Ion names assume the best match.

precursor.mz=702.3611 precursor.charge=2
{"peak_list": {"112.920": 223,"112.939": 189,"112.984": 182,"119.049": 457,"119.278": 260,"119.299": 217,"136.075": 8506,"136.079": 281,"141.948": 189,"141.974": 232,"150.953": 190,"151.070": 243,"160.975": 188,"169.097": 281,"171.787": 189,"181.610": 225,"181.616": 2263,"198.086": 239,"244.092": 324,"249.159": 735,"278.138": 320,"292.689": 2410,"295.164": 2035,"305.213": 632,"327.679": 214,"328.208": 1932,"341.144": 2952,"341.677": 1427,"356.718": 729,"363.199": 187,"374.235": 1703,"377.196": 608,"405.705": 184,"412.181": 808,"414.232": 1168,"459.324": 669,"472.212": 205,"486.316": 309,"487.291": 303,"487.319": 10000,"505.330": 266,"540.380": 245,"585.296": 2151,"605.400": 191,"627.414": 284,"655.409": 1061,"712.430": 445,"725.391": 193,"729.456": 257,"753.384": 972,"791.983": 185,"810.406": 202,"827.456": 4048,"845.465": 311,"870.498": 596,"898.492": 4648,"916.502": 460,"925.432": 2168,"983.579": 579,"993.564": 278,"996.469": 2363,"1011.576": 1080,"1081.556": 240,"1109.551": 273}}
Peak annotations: 295.164 (y2), 472.212 (b1), 585.296 (b2), 753.384 (b4), 810.406 (b5), 925.432 (b6), 996.469 (b7), 1109.551 (b8), 487.319 (b2-H3PO4), 655.409 (b4-H3PO4), 712.430 (b5-H3PO4), 827.456 (b6-H3PO4), 898.492 (b7-H3PO4), 1011.576 (b8-H3PO4), 725.391 (a4), 1081.556 (a8), 169.097 (int. PA), 244.092 (int. AGD), 341.144 (int. PAGD), 412.181 (int. PAGDA), 136.075 (imm Y), 305.213 (intact tag)
Proposed sequence: (tmtpro)-S(ph)LPAGDALYL
Confidence: secure, 99%
PTMs: a TMTpro tag on the N-terminus and phosphorylation on S1 | Molecular formula: C55[13C]7H100N11[15N]2O21P | Share of listed intensity explained: 67% | Neutral mass: 1402.708 Da

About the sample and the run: The sample was taken from Homo sapiens. Sample details: strain: RPE1; material: cells; tmt mix: wild type and Cdh1 mutant, barasertib and untreated. Protease used: trypsin. Acquisition: HCD on Orbitrap Eclipse.